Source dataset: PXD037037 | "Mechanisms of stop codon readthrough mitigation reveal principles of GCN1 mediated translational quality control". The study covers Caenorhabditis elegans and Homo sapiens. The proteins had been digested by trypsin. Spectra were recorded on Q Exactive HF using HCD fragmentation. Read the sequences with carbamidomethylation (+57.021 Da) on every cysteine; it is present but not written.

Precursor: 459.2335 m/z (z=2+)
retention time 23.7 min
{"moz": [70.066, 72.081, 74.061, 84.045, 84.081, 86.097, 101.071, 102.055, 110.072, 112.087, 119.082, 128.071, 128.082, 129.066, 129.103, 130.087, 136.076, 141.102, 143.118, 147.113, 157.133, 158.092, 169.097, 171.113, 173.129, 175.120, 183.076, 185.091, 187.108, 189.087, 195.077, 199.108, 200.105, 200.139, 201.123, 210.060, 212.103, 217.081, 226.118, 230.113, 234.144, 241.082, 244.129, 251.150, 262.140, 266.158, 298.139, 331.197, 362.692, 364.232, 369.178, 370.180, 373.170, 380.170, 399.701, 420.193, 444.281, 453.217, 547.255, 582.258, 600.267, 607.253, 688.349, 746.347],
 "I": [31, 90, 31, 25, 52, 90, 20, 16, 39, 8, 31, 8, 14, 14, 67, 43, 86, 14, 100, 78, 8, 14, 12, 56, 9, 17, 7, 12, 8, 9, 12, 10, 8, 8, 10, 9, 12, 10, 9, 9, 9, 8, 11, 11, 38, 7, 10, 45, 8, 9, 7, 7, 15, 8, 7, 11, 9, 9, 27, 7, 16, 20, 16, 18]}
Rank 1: TQEDLPSK (98%)
Modifications: none
Elemental formula: C38H64N10O16
Theoretical neutral mass: 916.4502 Da
Share of listed intensity explained: 39%
Backbone bonds with an ion: 5 of 7
Observed mass: 916.452 Da
Stretches of unproven order: T1-Q2, E3-D4
Peak assignments: 70.066 = immonium P | 74.061 = a1 | 84.045 = immonium E-H2O | 84.081 = immonium K-NH3 | 86.097 = immonium L/I | 101.071 = immonium Q | 102.055 = immonium E | 129.103 = y1-H2O | 130.087 = y1-NH3 | 147.113 = y1 | 212.103 = b2-H2O | 230.113 = b2 | 234.144 = y2 | 331.197 = y3 | 399.701 = y7-H2O++ | 444.281 = y4 | 688.349 = y6